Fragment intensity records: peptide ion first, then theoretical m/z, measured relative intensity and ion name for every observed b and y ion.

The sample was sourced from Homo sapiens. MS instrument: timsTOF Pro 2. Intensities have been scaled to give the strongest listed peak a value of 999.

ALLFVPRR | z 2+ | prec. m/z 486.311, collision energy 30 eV
298.2125 (rel. 999) "b3"
428.2728 (rel. 365) "y3"
445.2809 (rel. 840) "b4"
527.3412 (rel. 428) "y4"
544.3494 (rel. 666) "b5"
674.4097 (rel. 793) "y5"
787.4937 (rel. 174) "y6"
797.5032 (rel. 380) "b7"

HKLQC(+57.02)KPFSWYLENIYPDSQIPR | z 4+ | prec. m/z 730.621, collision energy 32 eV
385.2558 (rel. 356) "y3"
488.2484 (rel. 863) "y8²⁺"
715.3734 (rel. 169) "y6"
794.9083 (rel. 711) "b12²⁺"
795.4294 (rel. 863) "b6"
812.4261 (rel. 999) "y7"
916.4510 (rel. 931) "b14²⁺"
975.4894 (rel. 626) "y8"

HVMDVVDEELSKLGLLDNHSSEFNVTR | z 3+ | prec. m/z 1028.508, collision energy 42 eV
368.1751 (rel. 376) "b3"
582.2704 (rel. 695) "b5"
595.7811 (rel. 782) "y10²⁺"
636.3464 (rel. 594) "y5"
748.3767 (rel. 579) "b13²⁺"
765.3890 (rel. 145) "y6"
796.3658 (rel. 319) "b7"
833.4294 (rel. 319) "b15²⁺"
851.4314 (rel. 825) "y15²⁺"
852.4210 (rel. 145) "y7"
939.4531 (rel. 362) "y8"
958.9949 (rel. 666) "y17²⁺"
1054.4509 (rel. 536) "b9"
1190.5549 (rel. 188) "y10"
1202.0930 (rel. 999) "y21²⁺"
1251.6272 (rel. 637) "y22²⁺"
1301.1614 (rel. 145) "y23²⁺"
1424.1951 (rel. 145) "y25²⁺"

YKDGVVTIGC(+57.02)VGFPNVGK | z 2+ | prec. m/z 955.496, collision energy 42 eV
407.1925 (rel. 999) "b3"
417.2456 (rel. 545) "y4"
563.2824 (rel. 711) "b5"
662.3508 (rel. 500) "b6"
763.3985 (rel. 166) "b7"
876.4825 (rel. 651) "b8"
1192.6030 (rel. 394) "b11"
1249.6245 (rel. 636) "b12"
1347.7090 (rel. 151) "y13"
1396.6930 (rel. 439) "b13"

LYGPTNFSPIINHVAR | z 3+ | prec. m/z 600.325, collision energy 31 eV
241.6453 (rel. 573) "y4²⁺"
246.1561 (rel. 370) "y2"
334.1761 (rel. 618) "b3"
345.2245 (rel. 258) "y3"
355.2088 (rel. 292) "y6²⁺"
411.7509 (rel. 550) "y7²⁺"
460.2773 (rel. 999) "y8²⁺"
482.2834 (rel. 651) "y4"
503.7932 (rel. 438) "y9²⁺"
577.3275 (rel. 842) "y10²⁺"
596.3263 (rel. 561) "y5"
634.3489 (rel. 797) "y11²⁺"
646.3195 (rel. 146) "b6"
684.8727 (rel. 505) "y12²⁺"
709.4104 (rel. 685) "y6"
761.9099 (rel. 326) "y14²⁺"
822.4944 (rel. 662) "y7"
843.4415 (rel. 247) "y15²⁺"
880.4199 (rel. 135) "b8"
919.5472 (rel. 618) "y8"
1006.5792 (rel. 359) "y9"
1153.6477 (rel. 168) "y10"
1368.7383 (rel. 123) "y12"

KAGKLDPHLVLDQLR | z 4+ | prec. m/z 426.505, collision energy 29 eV
257.1608 (rel. 207) "b3"
288.2030 (rel. 586) "y2"
385.2558 (rel. 190) "b4"
416.2616 (rel. 999) "y3"
424.2429 (rel. 353) "b8²⁺"
480.7849 (rel. 422) "b9²⁺"
531.2885 (rel. 723) "y4"
613.3668 (rel. 491) "b6"
644.3726 (rel. 853) "y5"
644.3746 (rel. 448) "b12²⁺"
708.4039 (rel. 215) "b13²⁺"
743.4410 (rel. 448) "y6"
856.5251 (rel. 215) "y7"

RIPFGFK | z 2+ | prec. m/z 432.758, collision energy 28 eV
270.1924 (rel. 384) "b2"
294.1812 (rel. 342) "y2"
351.2027 (rel. 328) "y3"
367.2452 (rel. 328) "b3"
498.2711 (rel. 398) "y4"
514.3137 (rel. 377) "b4"
571.3351 (rel. 999) "b5"
595.3239 (rel. 475) "y5"
718.4035 (rel. 594) "b6"

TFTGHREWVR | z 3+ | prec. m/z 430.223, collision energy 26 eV
249.1234 (rel. 881) "b2"
350.1711 (rel. 558) "b3"
441.7383 (rel. 823) "y6²⁺"
460.2667 (rel. 147) "y3"
470.2490 (rel. 999) "y7²⁺"
508.2408 (rel. 749) "b8²⁺"
520.7728 (rel. 632) "y8²⁺"
589.3093 (rel. 147) "y4"
594.3071 (rel. 925) "y9²⁺"
745.4104 (rel. 147) "y5"

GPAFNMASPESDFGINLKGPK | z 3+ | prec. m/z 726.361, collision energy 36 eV
226.1186 (rel. 194) "b3"
301.1870 (rel. 325) "y3"
328.7081 (rel. 101) "y6²⁺"
373.1870 (rel. 93) "b4"
429.2820 (rel. 39) "y4"
487.2299 (rel. 108) "b5"
487.2951 (rel. 283) "y9²⁺"
542.3661 (rel. 441) "y5"
544.8086 (rel. 190) "y10²⁺"
588.3246 (rel. 39) "y11²⁺"
618.2704 (rel. 105) "b6"
652.8459 (rel. 163) "y12²⁺"
656.4090 (rel. 120) "y6"
689.3076 (rel. 39) "b7"
701.3723 (rel. 999) "y13²⁺"
744.8883 (rel. 445) "y14²⁺"
769.4930 (rel. 182) "y7"
776.3396 (rel. 147) "b8"
780.4069 (rel. 97) "y15²⁺"
826.5145 (rel. 89) "y8"
845.9271 (rel. 170) "y16²⁺"
902.9485 (rel. 163) "y17²⁺"
973.5829 (rel. 155) "y9"
976.4827 (rel. 89) "y18²⁺"
1012.0013 (rel. 201) "y19²⁺"
1060.5277 (rel. 43) "y20²⁺"
1088.6099 (rel. 50) "y10"
1175.6418 (rel. 120) "y11"
1204.4939 (rel. 77) "b12"
1304.6844 (rel. 139) "y12"
1401.7373 (rel. 244) "y13"
1488.7693 (rel. 89) "y14"
1559.8064 (rel. 50) "y15"

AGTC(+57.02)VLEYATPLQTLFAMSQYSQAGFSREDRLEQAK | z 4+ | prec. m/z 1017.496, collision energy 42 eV
372.7218 (rel. 314) "y6²⁺"
390.1442 (rel. 112) "b4"
489.2126 (rel. 427) "b5"
494.7565 (rel. 123) "y8²⁺"
572.8071 (rel. 337) "y9²⁺"
602.2966 (rel. 112) "b6"
689.8573 (rel. 730) "y11²⁺"
731.3392 (rel. 135) "b7"
744.4363 (rel. 337) "y6"
753.8866 (rel. 617) "y13²⁺"
817.9159 (rel. 281) "y14²⁺"
861.4319 (rel. 281) "y15²⁺"
942.9636 (rel. 112) "y16²⁺"
965.4397 (rel. 236) "b9"
988.5058 (rel. 270) "y8"
1006.9929 (rel. 999) "y17²⁺"
1050.5089 (rel. 438) "y18²⁺"
1066.4874 (rel. 225) "b10"
1116.0292 (rel. 382) "y19²⁺"
1151.5477 (rel. 651) "y20²⁺"
1225.0819 (rel. 617) "y21²⁺"
1276.6241 (rel. 292) "b12"
1281.6239 (rel. 258) "y22²⁺"
1332.1477 (rel. 550) "y23²⁺"
1396.1770 (rel. 348) "y24²⁺"
1404.6827 (rel. 225) "b13"
1452.7191 (rel. 393) "y25²⁺"
1501.2455 (rel. 460) "y26²⁺"
1551.7693 (rel. 281) "y27²⁺"

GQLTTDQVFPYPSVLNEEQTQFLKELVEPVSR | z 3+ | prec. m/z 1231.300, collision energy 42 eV
400.2191 (rel. 500) "b4"
458.2722 (rel. 919) "y4"
501.2668 (rel. 999) "b5"
587.3148 (rel. 886) "y5"
616.2937 (rel. 596) "b6"
658.8823 (rel. 870) "y11²⁺"
744.3522 (rel. 919) "b7"
843.4207 (rel. 693) "b8"
990.4891 (rel. 870) "b9"
1087.5419 (rel. 226) "b10"
1173.1210 (rel. 419) "y20²⁺"
1221.6473 (rel. 500) "y21²⁺"
1250.6052 (rel. 354) "b11"
1351.7054 (rel. 677) "y23²⁺"
1425.2396 (rel. 951) "y24²⁺"
1474.7738 (rel. 177) "y25²⁺"
1538.8031 (rel. 338) "y26²⁺"
1545.8635 (rel. 161) "y13"
1553.2926 (rel. 999) "b27²⁺"

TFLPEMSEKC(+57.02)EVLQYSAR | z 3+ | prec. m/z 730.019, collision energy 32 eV
249.1234 (rel. 225) "b2"
312.6586 (rel. 241) "y5²⁺"
333.1881 (rel. 251) "y3"
362.2074 (rel. 335) "b3"
459.2602 (rel. 52) "b4"
496.2514 (rel. 350) "y4"
588.3028 (rel. 220) "b5"
624.3100 (rel. 298) "y5"
676.7967 (rel. 105) "b11²⁺"
719.3433 (rel. 251) "b6"
726.3309 (rel. 261) "b12²⁺"
735.3563 (rel. 235) "y12²⁺"
737.3940 (rel. 125) "y6"
800.8765 (rel. 230) "y13²⁺"
836.4625 (rel. 272) "y7"
865.3978 (rel. 183) "y14²⁺"
913.9242 (rel. 999) "y15²⁺"
965.5051 (rel. 52) "y8"
970.4662 (rel. 382) "y16²⁺"
971.9499 (rel. 146) "b16²⁺"
1063.5128 (rel. 194) "b9"
1125.5358 (rel. 209) "y9"
1382.6732 (rel. 136) "y11"

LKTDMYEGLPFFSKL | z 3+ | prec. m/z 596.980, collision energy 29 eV
347.2289 (rel. 169) "y3"
369.7129 (rel. 813) "y6²⁺"
494.2973 (rel. 830) "y4"
641.3657 (rel. 169) "y5"
666.3389 (rel. 999) "y11²⁺"
738.4185 (rel. 643) "y6"
908.5240 (rel. 508) "y8"
938.4288 (rel. 423) "b8"
1051.5128 (rel. 339) "b9"